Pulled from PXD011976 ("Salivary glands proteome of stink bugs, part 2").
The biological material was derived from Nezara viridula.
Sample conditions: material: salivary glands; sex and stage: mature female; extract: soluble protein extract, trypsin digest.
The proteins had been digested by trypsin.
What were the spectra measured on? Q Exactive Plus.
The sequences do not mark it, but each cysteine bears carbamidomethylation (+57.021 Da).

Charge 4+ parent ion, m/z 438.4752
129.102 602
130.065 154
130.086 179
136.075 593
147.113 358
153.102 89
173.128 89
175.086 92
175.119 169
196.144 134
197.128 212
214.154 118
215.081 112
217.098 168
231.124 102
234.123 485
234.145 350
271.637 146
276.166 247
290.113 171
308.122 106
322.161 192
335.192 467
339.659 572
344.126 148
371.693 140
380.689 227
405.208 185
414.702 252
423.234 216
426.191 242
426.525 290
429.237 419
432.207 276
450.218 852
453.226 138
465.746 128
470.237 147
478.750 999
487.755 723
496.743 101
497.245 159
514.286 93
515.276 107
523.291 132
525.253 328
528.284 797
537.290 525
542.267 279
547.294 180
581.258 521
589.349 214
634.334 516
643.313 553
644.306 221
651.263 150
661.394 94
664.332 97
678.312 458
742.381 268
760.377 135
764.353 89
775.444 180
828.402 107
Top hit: KHIEDHLTVPMDTSK (99%)
Monoisotopic mass: 1749.8720 Da | Precursor error: -0.2 ppm | Matched intensity: 49% | Bond coverage: 8 of 14 | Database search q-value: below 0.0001 | Protein's organism: Nezara viridula
Peak labels: 478.750 -> b8-H2O^2, 450.218 -> y4, 528.284 -> b9-H2O^2, 487.755 -> b8^2, 129.102 -> y1-H2O, 339.659 -> y6^2, 537.290 -> b9^2, 581.258 -> y5, 335.192 -> y3, 678.312 -> y6, 147.113 -> y1, 234.145 -> y2, 432.207 -> y4-H2O, 380.689 -> b6^2, 197.128 -> int VP, 130.086 -> y1-NH3, 217.098 -> y4-NH3^2, 344.126 -> int PMD, 760.377 -> b6